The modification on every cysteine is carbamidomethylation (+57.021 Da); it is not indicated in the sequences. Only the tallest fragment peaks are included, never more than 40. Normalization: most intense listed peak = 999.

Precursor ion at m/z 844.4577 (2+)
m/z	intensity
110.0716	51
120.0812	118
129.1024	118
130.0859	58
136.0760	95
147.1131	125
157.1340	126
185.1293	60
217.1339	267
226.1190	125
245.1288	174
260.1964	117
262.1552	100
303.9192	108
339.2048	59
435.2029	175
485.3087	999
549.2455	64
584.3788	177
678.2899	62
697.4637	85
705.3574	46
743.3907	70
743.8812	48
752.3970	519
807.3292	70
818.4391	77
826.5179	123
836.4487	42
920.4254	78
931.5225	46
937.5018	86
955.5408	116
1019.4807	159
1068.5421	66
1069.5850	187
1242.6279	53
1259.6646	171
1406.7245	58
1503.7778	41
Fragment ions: immonium F at 120.08 | y1-H2O at 129.10 | y1-NH3 at 130.09 | y1 at 147.11 | a2 at 157.13 | b2 at 185.13 | internal PF-CO at 217.13 | internal PQ at 226.12 | internal PF at 245.13 | y2 at 260.20 | internal PQI at 339.20 | internal PFW[Trp->Kynurenin] at 435.20 | y4 at 485.31 | internal PFW[Trp->Kynurenin]N at 549.25 | y5 at 584.38 | internal PFW[Trp->Kynurenin]NE at 678.29 | y6 at 697.46 | y12-H2O^2 at 743.39 | y12-NH3^2 at 743.88 | y12^2 at 752.40 | internal PFW[Trp->Kynurenin]NEE at 807.33 | y7 at 826.52 | y8 at 955.54 | y9 at 1069.59 | y10-NH3 at 1242.63 | y10 at 1259.66 | y11 at 1406.72 | y12 at 1503.78
Shortlist:
* ALPFW[Trp->Kynurenin]NEEIVPQIK	0.90
Modified residues: oxidation to kynurenine on W5; Chemical formula: C80H122N18O22; Calculated monoisotopic mass: 1686.8981 Da; Explained intensity: 82%; Bonds covered: 11 of 13; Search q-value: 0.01; Neutral mass: 1686.901 Da; Order not fixed by the main ion series: A1-L2, P11-Q12

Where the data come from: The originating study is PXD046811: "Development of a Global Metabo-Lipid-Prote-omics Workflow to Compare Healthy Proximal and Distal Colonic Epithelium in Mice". The biological source of the sample is Mus musculus. Conditions of this sample: genotype: wild type; health: healthy. Cleaved with trypsin. How were the spectra acquired? On Q Exactive HF-X, using HCD.